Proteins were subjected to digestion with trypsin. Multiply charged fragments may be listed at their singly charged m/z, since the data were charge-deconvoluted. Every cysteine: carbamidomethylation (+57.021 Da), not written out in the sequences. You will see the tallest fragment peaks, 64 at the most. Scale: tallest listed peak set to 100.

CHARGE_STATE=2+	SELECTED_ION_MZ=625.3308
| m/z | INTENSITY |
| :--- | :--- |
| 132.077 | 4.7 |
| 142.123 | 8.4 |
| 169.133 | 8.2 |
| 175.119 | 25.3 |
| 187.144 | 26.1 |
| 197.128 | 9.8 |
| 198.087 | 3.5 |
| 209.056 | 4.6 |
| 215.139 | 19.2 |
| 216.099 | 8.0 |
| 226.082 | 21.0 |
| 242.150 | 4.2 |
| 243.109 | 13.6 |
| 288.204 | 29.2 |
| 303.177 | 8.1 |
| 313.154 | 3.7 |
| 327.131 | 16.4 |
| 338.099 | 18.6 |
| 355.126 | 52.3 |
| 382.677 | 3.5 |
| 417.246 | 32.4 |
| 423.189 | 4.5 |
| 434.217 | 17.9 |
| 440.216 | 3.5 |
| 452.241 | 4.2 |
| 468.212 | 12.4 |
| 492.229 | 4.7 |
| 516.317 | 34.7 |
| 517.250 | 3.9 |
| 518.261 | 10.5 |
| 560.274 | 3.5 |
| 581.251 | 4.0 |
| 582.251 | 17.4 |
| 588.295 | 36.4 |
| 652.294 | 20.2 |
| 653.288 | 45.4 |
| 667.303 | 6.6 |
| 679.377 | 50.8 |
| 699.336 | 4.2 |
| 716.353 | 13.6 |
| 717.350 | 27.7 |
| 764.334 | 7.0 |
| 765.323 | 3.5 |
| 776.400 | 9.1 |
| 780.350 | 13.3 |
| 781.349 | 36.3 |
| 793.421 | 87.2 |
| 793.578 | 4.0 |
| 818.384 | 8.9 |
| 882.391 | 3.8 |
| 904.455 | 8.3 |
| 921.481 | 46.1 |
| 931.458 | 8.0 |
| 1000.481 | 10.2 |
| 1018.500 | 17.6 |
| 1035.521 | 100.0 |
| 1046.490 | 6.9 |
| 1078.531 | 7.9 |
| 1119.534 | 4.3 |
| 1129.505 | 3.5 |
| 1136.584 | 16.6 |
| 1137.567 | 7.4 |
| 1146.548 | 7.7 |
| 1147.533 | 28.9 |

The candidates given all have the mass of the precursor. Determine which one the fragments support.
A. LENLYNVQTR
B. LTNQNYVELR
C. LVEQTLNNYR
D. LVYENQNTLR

Answer: B, LTNQNYVELR.

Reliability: 99%
Explained peaks: y1 at 175.119, a2 at 187.144, b2-H2O at 197.128, int TN-H2O at 198.087, b2 at 215.139, int TN at 216.099, int NQ at 243.109, y2 at 288.204, y3 at 417.246, b4-NH3 at 440.216, y7-H2O^2 at 452.241, y4 at 516.317, y8^2 at 518.261, y9-NH3^2 at 560.274, y5 at 679.377, y6-NH3 at 776.400, y6 at 793.421, y7-NH3 at 904.455, y7 at 921.481, y8-NH3 at 1018.500, y8 at 1035.521, y9-NH3 at 1119.534, y9 at 1136.584